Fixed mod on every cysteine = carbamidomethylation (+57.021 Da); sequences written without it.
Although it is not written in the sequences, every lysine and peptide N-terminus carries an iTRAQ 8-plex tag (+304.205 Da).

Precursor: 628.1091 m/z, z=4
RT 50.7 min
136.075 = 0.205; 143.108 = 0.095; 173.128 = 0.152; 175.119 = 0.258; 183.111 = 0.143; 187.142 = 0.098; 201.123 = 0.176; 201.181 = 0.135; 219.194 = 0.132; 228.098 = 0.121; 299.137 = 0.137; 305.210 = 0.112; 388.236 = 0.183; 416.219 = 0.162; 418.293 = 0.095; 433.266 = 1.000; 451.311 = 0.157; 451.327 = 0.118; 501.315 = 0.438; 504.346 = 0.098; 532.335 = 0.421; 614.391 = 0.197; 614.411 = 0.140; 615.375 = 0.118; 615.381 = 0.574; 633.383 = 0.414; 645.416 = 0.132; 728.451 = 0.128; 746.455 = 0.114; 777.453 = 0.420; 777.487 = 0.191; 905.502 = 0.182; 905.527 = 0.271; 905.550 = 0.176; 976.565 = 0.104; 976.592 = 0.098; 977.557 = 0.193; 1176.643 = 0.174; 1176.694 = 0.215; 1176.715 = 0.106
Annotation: b1 433.266 | y4 501.315 | b2 532.335 | y6 777.453 | b3 633.383 | y7 905.527 | y1 175.119 | y10 1176.694 | Imm-Y 136.075 | y5 614.391 | y3 388.236 | internal-VT 201.123 | internal-VT-28 173.128 | b4-18 728.451 | b3-18 615.375 | y8 976.565 | a2 504.346
Interpretation: QVTITGSAASISLAQYLINVR
Assignment confidence: 99%
Other candidates: none found
Chemical formula: C104[13C]7H189N30[15N]O34
Precursor mass error: -5.8 ppm
Bond coverage: 11 of 20
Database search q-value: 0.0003
Protein match: K Homology domain-containing protein (PCBP2, A0ABI8A4D5)
Location: 335-355
Protein's organism: Felis catus
Neutral mass: 2508.407 Da
Order not shown by the fragments: I4-I11, S12-L13, N19-V20

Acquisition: Species sampled: Felis catus. Sample details: time: 7 days post-infection. Peptides were produced with trypsin as the protease. For these measurements the instrument was TripleTOF 5600.